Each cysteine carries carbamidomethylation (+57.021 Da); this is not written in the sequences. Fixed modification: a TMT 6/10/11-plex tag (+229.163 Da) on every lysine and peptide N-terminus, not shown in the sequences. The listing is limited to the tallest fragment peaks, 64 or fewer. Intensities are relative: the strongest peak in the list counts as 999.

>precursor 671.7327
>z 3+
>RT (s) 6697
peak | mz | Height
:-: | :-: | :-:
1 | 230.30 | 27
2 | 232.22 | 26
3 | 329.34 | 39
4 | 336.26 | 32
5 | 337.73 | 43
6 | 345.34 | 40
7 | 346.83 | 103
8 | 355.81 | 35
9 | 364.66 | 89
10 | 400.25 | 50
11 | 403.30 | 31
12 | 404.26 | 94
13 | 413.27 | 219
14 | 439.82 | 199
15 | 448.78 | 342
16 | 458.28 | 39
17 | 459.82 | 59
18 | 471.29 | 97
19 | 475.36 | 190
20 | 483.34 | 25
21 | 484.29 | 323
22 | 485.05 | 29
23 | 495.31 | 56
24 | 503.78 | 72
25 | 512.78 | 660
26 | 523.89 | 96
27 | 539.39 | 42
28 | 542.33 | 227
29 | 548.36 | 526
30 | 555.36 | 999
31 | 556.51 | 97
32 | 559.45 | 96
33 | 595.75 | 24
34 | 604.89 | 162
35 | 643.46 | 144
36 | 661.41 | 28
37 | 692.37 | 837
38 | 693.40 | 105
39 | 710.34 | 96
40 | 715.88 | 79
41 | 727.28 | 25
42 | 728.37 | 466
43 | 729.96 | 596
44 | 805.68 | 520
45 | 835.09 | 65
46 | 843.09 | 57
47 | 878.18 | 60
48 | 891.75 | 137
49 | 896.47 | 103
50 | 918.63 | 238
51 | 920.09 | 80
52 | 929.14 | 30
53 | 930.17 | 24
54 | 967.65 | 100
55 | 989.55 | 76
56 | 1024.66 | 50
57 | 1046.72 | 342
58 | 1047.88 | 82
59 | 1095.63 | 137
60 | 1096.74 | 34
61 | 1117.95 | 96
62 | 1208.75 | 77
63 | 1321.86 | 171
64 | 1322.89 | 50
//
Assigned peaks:
mz,ion
232.22,y2 +GR
345.34,y3 +L
458.28,y4 +L
555.36,y5 +P
692.37,y6 +H
346.83,y6^2+
805.68,y7 +L
403.30,y7^2+
918.63,y8 +L
459.82,y8^2+
989.55,y9 +A
495.31,y9^2+
1046.72,y10 +G
523.89,y10^2+
1117.95,y11 +A
559.45,y11^2+
843.09,y18^2+
329.34,b1 +V
400.25,b2 +A
471.29,b3 +A
542.33,b4 +A
728.37,b6 +EG
413.27,b7^2+ +P
896.47,b8 +A
967.65,b9 +A
484.29,b9^2+
1024.66,b10 +G
512.78,b10^2+
1095.63,b11 +A
548.36,b11^2+
1208.75,b12 +L
604.89,b12^2+
1321.86,b13 +L
661.41,b13^2+
729.96,b14^2+ +H
835.09,b16^2+ +PL
891.75,b17^2+ +L
920.09,b18^2+ +G
710.34,b6-H2O
475.36,b9-H2O^2+
503.78,b10-H2O^2+
539.39,b11-H2O^2+
643.46,y13^2+ or a5
556.51,y5 13C
693.40,y6 13C
1047.88,y10 13C
1096.74,b11 13C
1322.89,b13 13C
Top hit: VAAAEGPAAGALLHPLLGR
Estimated confidence: 99%
Modified residues: only the fixed ones | Calculated monoisotopic mass: 2012.1734 Da | Error: +1.4 ppm | Cleavages seen: 17 of 18 | Taxon: Paratrimastix pyriformis | Stretches of unproven order: E5-G6

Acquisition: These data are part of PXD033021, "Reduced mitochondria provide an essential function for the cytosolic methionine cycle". Taxonomy: Paratrimastix pyriformis. The protease here was trypsin. Instrument used: Orbitrap Fusion. Fragmentation used: CID. Low-resolution MS/MS; allow 0.5 m/z on fragment masses.